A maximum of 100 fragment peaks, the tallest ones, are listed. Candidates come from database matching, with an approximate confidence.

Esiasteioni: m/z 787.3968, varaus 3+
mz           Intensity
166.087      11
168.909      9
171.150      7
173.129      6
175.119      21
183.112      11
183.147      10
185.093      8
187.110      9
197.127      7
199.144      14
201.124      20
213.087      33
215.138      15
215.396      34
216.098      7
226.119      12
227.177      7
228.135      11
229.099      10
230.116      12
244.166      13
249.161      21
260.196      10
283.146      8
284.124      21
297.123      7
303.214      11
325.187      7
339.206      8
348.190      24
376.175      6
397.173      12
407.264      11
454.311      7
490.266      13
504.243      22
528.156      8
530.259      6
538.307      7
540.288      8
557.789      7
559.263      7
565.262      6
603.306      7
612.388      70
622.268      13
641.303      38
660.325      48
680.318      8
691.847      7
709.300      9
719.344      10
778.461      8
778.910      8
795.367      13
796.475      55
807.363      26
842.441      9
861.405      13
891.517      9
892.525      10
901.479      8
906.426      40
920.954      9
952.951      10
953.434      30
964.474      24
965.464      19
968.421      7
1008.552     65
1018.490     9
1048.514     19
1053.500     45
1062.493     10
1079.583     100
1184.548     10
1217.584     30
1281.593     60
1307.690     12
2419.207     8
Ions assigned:
m/z 171.150: int. VV-CO
m/z 185.093: int. PS
m/z 199.144: int. VV
m/z 213.087: int. PD
m/z 229.099: int. PM
m/z 284.124: int. PDA
m/z 397.173: int. PSPD
m/z 454.311: b4+
m/z 504.243: y4+
m/z 540.288: b11++
m/z 565.262: int. PSPDAP
m/z 603.306: y5+
m/z 612.388: b6+
m/z 622.268: int. PMFVM(ox)
m/z 641.303: y11++
m/z 660.325: y6+
m/z 778.461: b8-H2O+
m/z 796.475: b8+
m/z 807.363: y7+
m/z 906.426: y8+
m/z 1008.552: b10+
m/z 1053.500: y9+
m/z 1079.583: b11+
m/z 1184.548: y10+
m/z 1281.593: y11+
m/z 1307.690: b13+
Suggested sequence: RVVVSAPSPDAPMFVM(ox)GVNQDK
Match probability: 0.99
Elemental formula: C102H166N28O32S2 | Theoretical neutral mass: 2359.1664 Da | Intensity explained: 53% | Bond coverage: 12 of 21 | From protein: Glyceraldehyde-3-phosphate dehydrogenase 2 (gapdh-2, Q5MJ86) | Position in protein: 117-138 | Order not fixed by the main ion series: R1-V4, S5-A6, P7-S8, P9-D10, N19-K22

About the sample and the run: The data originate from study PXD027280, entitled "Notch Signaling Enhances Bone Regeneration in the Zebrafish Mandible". Species: Danio rerio. Recorded for this sample: material: regenerating mandible tissue. Protein digestion was performed with trypsin. Recorded on Q Exactive HF. Fragments with a clear isotope pattern were recalculated as singly charged ions.